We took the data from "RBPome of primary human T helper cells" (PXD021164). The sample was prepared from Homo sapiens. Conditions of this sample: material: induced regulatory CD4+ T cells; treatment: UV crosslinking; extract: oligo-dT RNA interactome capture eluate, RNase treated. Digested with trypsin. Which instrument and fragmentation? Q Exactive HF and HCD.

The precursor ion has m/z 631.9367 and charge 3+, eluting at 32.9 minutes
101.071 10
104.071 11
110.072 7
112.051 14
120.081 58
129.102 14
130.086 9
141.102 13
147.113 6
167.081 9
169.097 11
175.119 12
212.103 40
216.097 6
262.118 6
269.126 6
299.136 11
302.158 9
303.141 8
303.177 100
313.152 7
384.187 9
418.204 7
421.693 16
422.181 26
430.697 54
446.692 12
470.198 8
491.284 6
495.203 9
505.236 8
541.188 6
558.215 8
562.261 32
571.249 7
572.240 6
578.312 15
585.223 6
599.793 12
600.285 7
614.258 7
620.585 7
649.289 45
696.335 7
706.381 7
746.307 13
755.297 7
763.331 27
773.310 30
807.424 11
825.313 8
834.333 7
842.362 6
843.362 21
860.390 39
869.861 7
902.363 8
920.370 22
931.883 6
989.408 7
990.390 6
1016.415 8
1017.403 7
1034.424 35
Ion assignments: 101.071 (immonium Q), 110.072 (immonium H), 120.081 (immonium F), 175.119 (y1), 212.103 (internal NP), 262.118 (internal FN), 299.136 (internal PNS), 303.177 (y2), 418.204 (y3), 421.693 (y8-H2O 2+), 422.181 (y8-NH3 2+), 430.697 (y8 2+), 470.198 (b4), 505.236 (y4), 558.215 (internal PNSGSD), 562.261 (y5), 571.249 (b5), 614.258 (b11-H2O 2+), 649.289 (y6), 746.307 (y7-NH3), 755.297 (b7-H2O), 763.331 (y7), 773.310 (b7), 842.362 (y8-H2O), 843.362 (y8-NH3), 860.390 (y8), 902.363 (b8-H2O), 920.370 (b8), 1016.415 (b9-H2O), 1017.403 (b9-NH3), 1034.424 (b9)
Possible identities:
1. STSH(+57.02)TSDFNPNSGSDQR [low, 55%]
2. (+57.02)-STSHTSDFNPNSGSDQR [very low, 15%]
Measured neutral mass: 1892.788 Da